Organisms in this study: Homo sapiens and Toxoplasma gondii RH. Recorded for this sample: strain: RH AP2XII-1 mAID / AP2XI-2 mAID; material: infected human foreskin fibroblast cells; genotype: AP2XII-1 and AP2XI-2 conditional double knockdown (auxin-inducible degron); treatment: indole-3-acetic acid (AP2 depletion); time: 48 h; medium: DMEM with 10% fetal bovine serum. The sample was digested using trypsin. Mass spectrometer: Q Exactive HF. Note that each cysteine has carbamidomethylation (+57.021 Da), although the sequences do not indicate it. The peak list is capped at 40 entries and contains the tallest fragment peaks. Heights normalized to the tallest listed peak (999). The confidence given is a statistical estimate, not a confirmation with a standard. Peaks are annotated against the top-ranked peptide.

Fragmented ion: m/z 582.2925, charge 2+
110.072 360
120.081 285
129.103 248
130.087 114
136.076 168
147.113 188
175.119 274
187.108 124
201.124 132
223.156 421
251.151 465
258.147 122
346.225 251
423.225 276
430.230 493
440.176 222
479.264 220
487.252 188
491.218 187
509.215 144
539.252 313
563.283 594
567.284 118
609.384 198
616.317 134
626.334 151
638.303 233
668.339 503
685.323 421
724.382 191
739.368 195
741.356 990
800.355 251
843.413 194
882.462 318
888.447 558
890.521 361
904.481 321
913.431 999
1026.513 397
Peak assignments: 147.113 -> y1 +K, 423.225 -> y3 +FE, 685.323 -> y5 +FD, 800.355 -> y6 +D, 913.431 -> y7 +L, 1026.513 -> y8 +L, 251.151 -> b2 +HL, 479.264 -> b4 +LD, 626.334 -> b5 +F, 741.356 -> b6 +D, 129.103 -> y1-H2O, 130.087 -> y1-NH3, 258.147 -> y2-H2O, 346.225 -> b3-H2O, 223.156 -> a2, 491.218 -> int(LDFD), 110.072 -> imm. H, 120.081 -> imm. F
Shortlist:
1. HLLDFDFEK | secure, 99%
Modifications: none
Elemental formula: C55H78N12O16
Error: +3.9 ppm
Matched intensity: 51%
Cleavages seen: 7 of 8
Protein: Putative ubiquitin specific protease 39 isoform 2 (BN1205_013510, B6KQU2)
Observed mass: 1162.570 Da
Order not fixed by the main ion series: F7-E8